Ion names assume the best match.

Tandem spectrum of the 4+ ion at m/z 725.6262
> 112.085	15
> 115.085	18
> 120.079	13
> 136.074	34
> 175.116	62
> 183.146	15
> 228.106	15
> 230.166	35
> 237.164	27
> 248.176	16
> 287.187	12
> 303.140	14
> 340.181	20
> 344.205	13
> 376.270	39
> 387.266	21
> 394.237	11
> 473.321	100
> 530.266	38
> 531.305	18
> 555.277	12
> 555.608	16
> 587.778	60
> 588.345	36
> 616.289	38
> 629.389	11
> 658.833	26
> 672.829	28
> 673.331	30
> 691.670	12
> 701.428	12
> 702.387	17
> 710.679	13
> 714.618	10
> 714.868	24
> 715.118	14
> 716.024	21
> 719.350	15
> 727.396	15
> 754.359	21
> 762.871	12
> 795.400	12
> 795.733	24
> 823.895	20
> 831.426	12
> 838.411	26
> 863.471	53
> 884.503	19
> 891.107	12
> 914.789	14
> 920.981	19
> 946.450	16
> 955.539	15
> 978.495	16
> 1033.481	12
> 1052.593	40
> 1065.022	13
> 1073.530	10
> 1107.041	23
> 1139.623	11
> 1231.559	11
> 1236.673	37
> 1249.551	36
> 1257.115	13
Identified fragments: 175.116 y1, 387.266 y3, 629.389 y5, 884.503 y8, 955.539 y9, 1052.593 y10, 1139.623 y11, 1236.673 y12, 863.471 y16++, 920.981 y17++, 978.495 y18++, 1107.041 y21++, 287.187 b1, 531.305 b3, 344.205 b4++, 530.266 b8++, 587.778 b9++, 1231.559 b10, 616.289 b10++, 672.829 b11++, 754.359 b12++, 555.277 b13+++, 691.670 b18+++, 795.400 b21+++, 1257.115 b22++, 838.411 b22+++, 727.396 b5-NH3, 823.895 b13-NH3++, 340.181 internal PLE, 112.085 Imm-R-NH3, 120.079 Imm-F, 136.074 Imm-Y, 230.166 whole tag, 555.608 b13+++ isotope, 673.331 b11++ isotope, 795.733 b21+++ isotope
Match: (tmt)-GPFRGAEDDGIYRPSPAGTPLELVR (confidence 99%)
Chemical formula: C126[13C]4H204N35[15N]O39; Monoisotopic mass: 2898.5191 Da; Bond coverage: 19 of 24; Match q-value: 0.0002; Protein: Striated muscle-specific serine/threonine-protein kinase (Speg, Q62407); Organism: Mus musculus; Observed mass: 2898.476 Da

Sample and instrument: Taxon: Mus musculus. Sample conditions: run type: fraction series; material: striatum; mixed conditions: vehicle + L-dopa and sitagliptin + L-dopa; fraction: fraction 03. Protease used: trypsin. Instrument: Orbitrap Exploris 240, HCD.